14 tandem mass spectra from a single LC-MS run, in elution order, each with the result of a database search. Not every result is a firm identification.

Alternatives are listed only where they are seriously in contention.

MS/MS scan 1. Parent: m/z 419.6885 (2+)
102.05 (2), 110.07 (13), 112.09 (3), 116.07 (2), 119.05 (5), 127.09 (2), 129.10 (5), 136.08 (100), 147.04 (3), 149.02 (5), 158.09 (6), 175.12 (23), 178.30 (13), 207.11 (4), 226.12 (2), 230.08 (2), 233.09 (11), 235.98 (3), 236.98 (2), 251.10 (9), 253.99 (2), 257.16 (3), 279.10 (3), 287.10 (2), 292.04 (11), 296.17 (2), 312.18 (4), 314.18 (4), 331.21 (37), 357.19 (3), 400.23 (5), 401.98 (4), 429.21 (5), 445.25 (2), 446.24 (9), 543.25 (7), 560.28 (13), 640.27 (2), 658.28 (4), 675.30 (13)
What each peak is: {"175.12": "y1 +R", "331.21": "y3 +GV", "446.24": "y4 +N[Deamidated]", "560.28": "y5 +N", "675.30": "y6 +D", "279.10": "b2 +YD", "158.09": "y1-NH3", "257.16": "y2-NH3", "314.18": "y3-NH3", "429.21": "y4-NH3", "543.25": "y5-NH3", "658.28": "y6-NH3", "251.10": "a2", "230.08": "internal DN", "287.10": "internal NN[Deamidated]G", "112.09": "R-NH3 immonium", "136.08": "Y immonium"}
Proposed sequence: YDNN[Deamidated]GVR
P(correct): 0.99
Formula: C34H51N11O14
Error: +0.9 ppm
Matched intensity: 69%
Cleavages seen: 5 of 6

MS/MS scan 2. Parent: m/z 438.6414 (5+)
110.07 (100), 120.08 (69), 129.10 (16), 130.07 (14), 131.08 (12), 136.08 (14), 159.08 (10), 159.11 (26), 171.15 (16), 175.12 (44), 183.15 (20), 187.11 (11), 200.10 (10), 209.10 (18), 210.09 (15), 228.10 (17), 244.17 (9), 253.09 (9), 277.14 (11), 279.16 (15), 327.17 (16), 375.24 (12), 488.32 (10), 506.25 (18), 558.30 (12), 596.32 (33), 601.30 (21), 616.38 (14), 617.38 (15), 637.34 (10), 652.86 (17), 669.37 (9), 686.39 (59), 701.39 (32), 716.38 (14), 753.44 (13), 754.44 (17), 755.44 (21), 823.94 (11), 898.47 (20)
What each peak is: {"244.17": "y2 +PK", "686.39": "y6", "898.47": "y8 +PN[Deamidated]", "596.32": "y10++ +HR", "652.86": "y11++ +I", "701.39": "y12++ +P", "823.94": "y15++ +SGT", "159.08": "b2 +AS", "129.10": "y1-H2O", "228.10": "b3-H2O", "327.17": "b4-H2O", "131.08": "a2", "159.11": "internal SV-CO", "187.11": "internal SV", "506.25": "internal HRPN[Deamidated]", "716.38": "internal PIHRPN[Deamidated]", "110.07": "H immonium"}
Proposed sequence: ASSVVVSGTPIHRPN[Deamidated]GQTRPK
P(correct): 0.90
Formula: C93H157N31O30
Error: -0.3 ppm
Matched intensity: 51%
Cleavages seen: 8 of 20
From protein: Fumarylacetoacetase (O3P69_006193, A0AAW0U9E2)
Taxon: Scylla paramamosain

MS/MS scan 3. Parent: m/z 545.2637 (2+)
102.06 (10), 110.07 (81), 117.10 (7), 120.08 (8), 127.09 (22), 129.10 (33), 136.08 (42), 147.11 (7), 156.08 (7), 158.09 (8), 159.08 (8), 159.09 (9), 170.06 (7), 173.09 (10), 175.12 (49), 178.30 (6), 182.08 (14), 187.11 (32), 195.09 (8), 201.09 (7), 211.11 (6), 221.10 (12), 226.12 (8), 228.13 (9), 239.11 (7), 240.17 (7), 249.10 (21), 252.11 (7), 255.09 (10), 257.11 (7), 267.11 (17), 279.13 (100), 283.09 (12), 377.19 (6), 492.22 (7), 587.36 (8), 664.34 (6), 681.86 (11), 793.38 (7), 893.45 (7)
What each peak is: {"182.08": "y1 +Y", "279.13": "y2 +P", "267.11": "b2 +EH", "249.10": "b2-H2O", "377.19": "b3-H2O", "492.22": "b4-H2O", "793.38": "b7-H2O", "102.06": "a1", "239.11": "a2", "110.07": "H immonium", "136.08": "Y immonium"}
Proposed sequence: EHKDSLTPY
P(correct): 0.60
Other contenders: none of these, probability 0.40

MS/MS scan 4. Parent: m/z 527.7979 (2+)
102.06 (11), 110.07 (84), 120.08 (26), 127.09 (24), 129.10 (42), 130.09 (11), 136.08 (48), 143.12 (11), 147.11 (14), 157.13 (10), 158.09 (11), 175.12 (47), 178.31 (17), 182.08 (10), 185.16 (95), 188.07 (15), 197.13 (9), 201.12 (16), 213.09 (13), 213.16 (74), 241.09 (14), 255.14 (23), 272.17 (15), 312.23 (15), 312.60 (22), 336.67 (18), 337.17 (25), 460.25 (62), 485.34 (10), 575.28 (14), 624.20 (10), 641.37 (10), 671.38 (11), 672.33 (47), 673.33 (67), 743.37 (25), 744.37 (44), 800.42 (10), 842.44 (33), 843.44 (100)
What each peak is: {"175.12": "y1 +R", "272.17": "y2 +P", "460.25": "y4 +TS", "575.28": "y5 +D", "672.33": "y6 +P", "336.67": "y6++", "743.37": "y7 +A", "842.44": "y8 +V", "213.16": "b2 +LV", "312.23": "b3 +V", "158.09": "y1-NH3", "255.14": "y2-NH3", "185.16": "a2", "213.09": "internal PD"}
Proposed sequence: LVVAPDTSPR
P(correct): 0.99
Formula: C46H79N13O15
Error: -0.6 ppm
Matched intensity: 42%
Cleavages seen: 7 of 9
From protein: S-formylglutathione hydrolase (O3P69_008535, A0AAW0SKI5)
Taxon: Scylla paramamosain

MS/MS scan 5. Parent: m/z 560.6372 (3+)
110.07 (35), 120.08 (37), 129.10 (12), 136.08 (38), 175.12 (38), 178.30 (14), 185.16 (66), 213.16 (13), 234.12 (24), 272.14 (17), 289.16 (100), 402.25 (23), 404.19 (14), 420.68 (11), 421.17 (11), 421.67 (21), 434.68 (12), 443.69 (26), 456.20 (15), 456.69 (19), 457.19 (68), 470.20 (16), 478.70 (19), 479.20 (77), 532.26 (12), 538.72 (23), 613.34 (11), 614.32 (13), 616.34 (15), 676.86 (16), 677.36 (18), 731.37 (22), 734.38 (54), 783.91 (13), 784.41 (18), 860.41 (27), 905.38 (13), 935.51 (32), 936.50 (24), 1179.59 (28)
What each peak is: {"175.12": "y1 +R", "289.16": "y2 +N", "404.19": "y3 +N[Deamidated]", "614.32": "y5 +PL", "936.50": "y8 +PPQ", "677.36": "y11++ +NFR", "734.38": "y12++ +N", "783.91": "y13++ +V", "213.16": "b2 +IV", "272.14": "y2-NH3", "185.16": "a2", "532.26": "internal NNFR", "120.08": "F immonium", "784.41": "y13++ isotope"}
Proposed sequence: IVNNFRPPQPLN[Deamidated]NR
P(correct): 0.90
Formula: C74H118N24O21
Error: -0.3 ppm
Matched intensity: 41%
Cleavages seen: 8 of 13
From protein: Carbonic anhydrase (O3P69_014274, A0AAW0TB33)
Taxon: Scylla paramamosain

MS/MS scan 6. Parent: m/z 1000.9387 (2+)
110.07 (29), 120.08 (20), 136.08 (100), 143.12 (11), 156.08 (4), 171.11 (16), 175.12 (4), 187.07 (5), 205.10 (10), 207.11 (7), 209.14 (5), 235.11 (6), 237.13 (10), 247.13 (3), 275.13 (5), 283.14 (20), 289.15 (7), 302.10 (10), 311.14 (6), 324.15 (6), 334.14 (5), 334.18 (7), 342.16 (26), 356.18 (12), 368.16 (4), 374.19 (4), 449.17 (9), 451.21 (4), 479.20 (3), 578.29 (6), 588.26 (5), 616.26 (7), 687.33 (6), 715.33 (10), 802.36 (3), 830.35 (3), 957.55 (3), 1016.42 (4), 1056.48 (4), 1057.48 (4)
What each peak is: {"205.10": "y1 +W", "342.16": "y2 +H", "578.29": "y4 +HV", "171.11": "b2 +VA", "334.18": "b3 +Y", "324.15": "y2-H2O", "1056.48": "y9-CH4SO", "143.12": "a2", "187.07": "internal GE", "207.11": "internal AY-CO", "209.14": "internal HV-CO", "235.11": "internal AY", "237.13": "internal HV", "247.13": "internal HH-CO", "275.13": "internal HH", "283.14": "internal YF-CO", "302.10": "internal GED", "311.14": "internal YF", "334.14": "internal FGE", "368.16": "internal YFG", "374.19": "internal HHV", "449.17": "internal FGED", "110.07": "H immonium", "120.08": "F immonium", "136.08": "Y immonium", "1057.48": "y9-CH4SO isotope"}
Proposed sequence: VAYFGEDVGM[Oxidation]NSHHVHW
P(correct): 0.85
Other contenders: none of these, probability 0.15
Formula: C90H121N25O26S
Error: -0.3 ppm
Matched intensity: 81%
Cleavages seen: 5 of 16
From protein: Tyrosinase copper-binding domain-containing protein (O3P69_004987, A0AAW0UCQ1)
Taxon: Scylla paramamosain

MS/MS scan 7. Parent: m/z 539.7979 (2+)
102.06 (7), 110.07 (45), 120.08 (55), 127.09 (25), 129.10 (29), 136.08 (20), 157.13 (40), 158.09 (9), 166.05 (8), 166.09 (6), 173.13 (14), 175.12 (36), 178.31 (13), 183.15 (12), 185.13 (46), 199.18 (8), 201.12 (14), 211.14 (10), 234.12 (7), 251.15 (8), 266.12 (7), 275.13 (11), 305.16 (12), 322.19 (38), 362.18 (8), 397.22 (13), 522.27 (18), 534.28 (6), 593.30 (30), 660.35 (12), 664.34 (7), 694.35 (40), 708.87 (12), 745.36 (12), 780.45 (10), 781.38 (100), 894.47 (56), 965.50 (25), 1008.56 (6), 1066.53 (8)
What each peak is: {"175.12": "y1 +R", "322.19": "y2 +F", "522.27": "y4 +AE", "593.30": "y5 +A", "694.35": "y6 +T", "781.38": "y7 +S", "894.47": "y8 +L", "965.50": "y9 +A", "185.13": "b2 +LA", "158.09": "y1-NH3", "305.16": "y2-NH3", "157.13": "a2", "173.13": "internal LS-CO", "201.12": "internal LS", "102.06": "E immonium", "120.08": "F immonium"}
Proposed sequence: LALSTAAEFR
P(correct): 0.99
Formula: C48H79N13O15
Error: -0.6 ppm
Matched intensity: 64%
Cleavages seen: 8 of 9
From protein: Transcriptional activator protein Pur-alpha (O3P69_001108, A0AAW0UP00)
Taxon: Scylla paramamosain

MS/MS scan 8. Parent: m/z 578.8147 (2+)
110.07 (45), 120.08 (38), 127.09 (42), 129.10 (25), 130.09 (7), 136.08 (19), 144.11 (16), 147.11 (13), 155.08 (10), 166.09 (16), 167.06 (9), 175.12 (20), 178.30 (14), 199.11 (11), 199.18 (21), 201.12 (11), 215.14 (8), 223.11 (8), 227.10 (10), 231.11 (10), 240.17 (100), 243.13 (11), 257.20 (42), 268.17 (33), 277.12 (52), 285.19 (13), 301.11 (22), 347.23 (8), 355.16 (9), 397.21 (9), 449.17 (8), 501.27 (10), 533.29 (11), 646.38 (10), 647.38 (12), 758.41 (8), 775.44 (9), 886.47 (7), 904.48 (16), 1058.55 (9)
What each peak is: {"147.11": "y1 +K", "347.23": "y3 +SL", "533.29": "y5 +AD", "646.38": "y6 +L", "130.09": "y1-NH3", "129.10": "a2"}
Proposed sequence: VGPEQLADSLK
P(correct): 0.85
Other contenders: none of these, probability 0.15
Formula: C50H85N13O18
Error: +1.1 ppm
Matched intensity: 10%
Cleavages seen: 4 of 10

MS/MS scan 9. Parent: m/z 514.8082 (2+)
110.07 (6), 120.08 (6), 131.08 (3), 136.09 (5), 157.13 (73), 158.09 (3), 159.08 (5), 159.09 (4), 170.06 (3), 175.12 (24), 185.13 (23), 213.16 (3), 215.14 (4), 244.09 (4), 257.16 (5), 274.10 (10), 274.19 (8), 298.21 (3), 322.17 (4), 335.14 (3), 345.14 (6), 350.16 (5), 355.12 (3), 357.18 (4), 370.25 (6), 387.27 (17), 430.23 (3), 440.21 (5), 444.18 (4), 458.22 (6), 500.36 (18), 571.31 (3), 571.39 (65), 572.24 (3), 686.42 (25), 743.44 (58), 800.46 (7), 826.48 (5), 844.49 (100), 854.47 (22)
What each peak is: {"175.12": "y1 +R", "274.19": "y2 +V", "387.27": "y3 +L", "500.36": "y4 +L", "571.39": "y5 +A", "686.42": "y6 +D", "743.44": "y7 +G", "844.49": "y8 +T", "185.13": "b2 +AL", "458.22": "b5 +TGD", "158.09": "y1-NH3", "257.16": "y2-NH3", "370.25": "y3-NH3", "826.48": "y8-H2O", "440.21": "b5-H2O", "157.13": "a2", "430.23": "a5", "131.08": "internal TG-CO", "159.08": "internal TG", "213.16": "internal LV", "215.14": "internal LT", "244.09": "internal GDA", "274.10": "internal TGD", "298.21": "internal ALL", "345.14": "internal TGDA", "357.18": "internal GDAL"}
Proposed sequence: ALTGDALLVR
P(correct): 0.99
Formula: C45H81N13O14
Error: -0.7 ppm
Matched intensity: 86%
Cleavages seen: 8 of 9
From protein: Persulfide dioxygenase ETHE1, mitochondrial (O3P69_005751, A0AAW0UA82)
Taxon: Scylla paramamosain

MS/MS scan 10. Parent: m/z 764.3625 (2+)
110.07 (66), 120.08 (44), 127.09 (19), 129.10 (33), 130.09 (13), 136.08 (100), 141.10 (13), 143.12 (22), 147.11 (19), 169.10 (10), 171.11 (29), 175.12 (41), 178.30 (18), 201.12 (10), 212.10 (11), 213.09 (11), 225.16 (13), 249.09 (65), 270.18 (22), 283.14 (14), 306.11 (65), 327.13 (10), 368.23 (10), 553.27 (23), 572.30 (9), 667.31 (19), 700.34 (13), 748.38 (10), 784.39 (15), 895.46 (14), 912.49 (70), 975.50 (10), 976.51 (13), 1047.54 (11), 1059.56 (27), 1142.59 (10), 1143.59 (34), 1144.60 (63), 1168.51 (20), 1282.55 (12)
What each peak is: {"147.11": "y1 +K", "572.30": "y5", "912.49": "y8 +PSR", "1059.56": "y9 +F", "249.09": "b2 +[Formyl]-YG", "306.11": "b3 +G", "1168.51": "b10", "1282.55": "b11 +N", "129.10": "y1-H2O", "130.09": "y1-NH3", "895.46": "y8-NH3", "213.09": "internal PD", "327.13": "internal PDN", "553.27": "internal PSRPD", "667.31": "internal PSRPDN", "120.08": "F immonium", "136.08": "Y immonium"}
Proposed sequence: [Formyl]-YGGYFPSRPDNVK
P(correct): 0.85
Other contenders: none of these, probability 0.15
Formula: C70H98N18O21
Error: -3.2 ppm
Matched intensity: 54%
Cleavages seen: 8 of 12

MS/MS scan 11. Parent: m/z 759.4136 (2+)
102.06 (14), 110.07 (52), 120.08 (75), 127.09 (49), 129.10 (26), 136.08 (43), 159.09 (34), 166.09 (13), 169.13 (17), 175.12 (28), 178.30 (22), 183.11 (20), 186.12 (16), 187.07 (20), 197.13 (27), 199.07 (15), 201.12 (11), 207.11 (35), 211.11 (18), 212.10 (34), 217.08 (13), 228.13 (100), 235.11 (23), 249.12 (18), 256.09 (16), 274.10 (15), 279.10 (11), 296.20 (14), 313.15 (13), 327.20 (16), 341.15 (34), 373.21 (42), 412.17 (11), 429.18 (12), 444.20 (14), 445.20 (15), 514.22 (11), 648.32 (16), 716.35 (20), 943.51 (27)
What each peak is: {"373.21": "y3 +PEK", "648.32": "y6 +SST", "943.51": "y9 +PVV", "228.13": "b2 +LN", "327.20": "b3 +V", "129.10": "y1-H2O", "211.11": "b2-NH3", "296.20": "internal PVV", "102.06": "E immonium", "120.08": "F immonium"}
Proposed sequence: LNVFTPVVSSTPEK
P(correct): 0.80
Other contenders: none of these, probability 0.20

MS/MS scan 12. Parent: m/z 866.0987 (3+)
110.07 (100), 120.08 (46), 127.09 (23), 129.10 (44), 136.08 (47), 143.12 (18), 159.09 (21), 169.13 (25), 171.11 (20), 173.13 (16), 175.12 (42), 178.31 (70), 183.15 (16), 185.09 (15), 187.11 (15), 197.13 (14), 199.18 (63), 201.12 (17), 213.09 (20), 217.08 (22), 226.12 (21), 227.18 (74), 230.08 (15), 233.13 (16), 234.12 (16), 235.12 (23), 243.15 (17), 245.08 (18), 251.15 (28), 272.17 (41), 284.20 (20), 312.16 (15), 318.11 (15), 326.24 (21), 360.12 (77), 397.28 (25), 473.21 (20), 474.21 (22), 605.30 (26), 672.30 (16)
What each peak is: {"672.30": "y5", "227.18": "b2 +LL", "326.24": "b3 +V", "397.28": "b4 +A", "199.18": "a2", "284.20": "internal LVA", "136.08": "Y immonium"}
Proposed sequence: LLVAVTDAQQDVNDESIITM[Oxidation]NKY
P(correct): 0.60
Other contenders: none of these, probability 0.40

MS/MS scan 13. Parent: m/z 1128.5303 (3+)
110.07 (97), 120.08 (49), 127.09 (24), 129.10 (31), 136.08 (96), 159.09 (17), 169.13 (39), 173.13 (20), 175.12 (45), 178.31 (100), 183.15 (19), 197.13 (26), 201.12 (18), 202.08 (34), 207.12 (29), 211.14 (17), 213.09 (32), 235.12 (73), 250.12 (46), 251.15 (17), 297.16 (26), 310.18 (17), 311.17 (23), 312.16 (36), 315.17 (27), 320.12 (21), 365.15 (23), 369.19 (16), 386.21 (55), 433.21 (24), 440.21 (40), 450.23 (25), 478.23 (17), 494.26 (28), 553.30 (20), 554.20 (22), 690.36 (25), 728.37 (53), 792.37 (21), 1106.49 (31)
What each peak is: {"310.18": "y2 +YK", "792.37": "y6", "201.12": "b2 +LS", "315.17": "b3 +N", "478.23": "b4 +Y", "129.10": "y1-H2O", "494.26": "y4-CH4SO", "728.37": "y6-CH4SO", "297.16": "b3-H2O", "173.13": "a2", "450.23": "a4", "311.17": "internal PVN", "312.16": "internal DPV", "365.15": "internal SNY", "440.21": "internal PVNE", "553.30": "internal PVNEL", "554.20": "internal HWDD", "690.36": "internal PVNELH", "110.07": "H immonium", "120.08": "F immonium", "136.08": "Y immonium", "159.09": "W immonium"}
Proposed sequence: LSNYLDPVNELHWDDVIYEGFAPHTM[Oxidation]YK at M+1
P(correct): 0.60
Other contenders: none of these, probability 0.40

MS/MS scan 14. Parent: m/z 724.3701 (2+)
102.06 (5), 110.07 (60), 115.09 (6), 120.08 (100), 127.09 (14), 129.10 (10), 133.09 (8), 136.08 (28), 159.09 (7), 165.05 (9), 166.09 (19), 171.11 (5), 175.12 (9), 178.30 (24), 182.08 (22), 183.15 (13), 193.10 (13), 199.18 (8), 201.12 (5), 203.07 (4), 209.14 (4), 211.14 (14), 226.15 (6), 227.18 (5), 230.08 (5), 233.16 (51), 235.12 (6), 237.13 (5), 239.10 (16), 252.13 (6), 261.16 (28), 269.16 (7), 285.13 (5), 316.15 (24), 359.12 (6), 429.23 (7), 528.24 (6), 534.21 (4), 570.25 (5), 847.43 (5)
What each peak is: {"182.08": "y1 +Y", "239.10": "y2 +G", "203.07": "b2 +SD", "316.15": "b3 +I", "429.23": "b4 +L", "102.06": "E immonium", "136.08": "Y immonium"}
Proposed sequence: SDILVNDEPLIGY
P(correct): 0.80
Other contenders: none of these, probability 0.20

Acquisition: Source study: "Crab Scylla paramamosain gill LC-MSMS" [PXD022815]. Taxonomy: Scylla paramamosain. The digest was prepared with trypsin. Acquisition details: instrument Orbitrap Fusion Lumos, fragmentation HCD.